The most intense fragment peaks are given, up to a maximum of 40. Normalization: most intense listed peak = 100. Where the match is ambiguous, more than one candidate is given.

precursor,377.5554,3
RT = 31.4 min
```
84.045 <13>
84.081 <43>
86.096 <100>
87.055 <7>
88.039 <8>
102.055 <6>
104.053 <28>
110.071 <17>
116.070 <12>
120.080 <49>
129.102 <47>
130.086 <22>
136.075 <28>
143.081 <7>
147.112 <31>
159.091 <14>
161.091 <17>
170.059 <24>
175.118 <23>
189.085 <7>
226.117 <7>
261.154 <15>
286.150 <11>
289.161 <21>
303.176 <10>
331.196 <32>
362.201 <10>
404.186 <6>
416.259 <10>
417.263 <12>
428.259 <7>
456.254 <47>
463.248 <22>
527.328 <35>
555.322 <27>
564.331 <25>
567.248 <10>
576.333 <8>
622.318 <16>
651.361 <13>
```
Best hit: REIGVLTTNK
Match probability: 0.99
Mods: none | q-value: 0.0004 | Protein: ABI2 (MEDL_44648, A0A8S3TDQ9) | Neutral mass: 1129.644 Da | Stretches of unproven order: R1-E2, I3-G4
Peaks accounted for:
m/z 86.10: imm L/I
m/z 456.25: b4
m/z 129.10: y1-H2O
m/z 84.08: imm K-NH3
m/z 527.33: a5
m/z 147.11: y1
m/z 555.32: b5
m/z 463.25: y4
m/z 130.09: y1-NH3
m/z 261.15: y2
m/z 84.05: imm E-H2O
m/z 286.15: b2
m/z 362.20: y3
m/z 576.33: y5
m/z 428.26: a4
m/z 87.06: imm N
m/z 102.06: imm E

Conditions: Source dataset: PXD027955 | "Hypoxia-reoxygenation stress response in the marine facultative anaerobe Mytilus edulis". The biological source of the sample is Mytilus edulis. The protease used was trypsin. Acquisition was done on Q Exactive.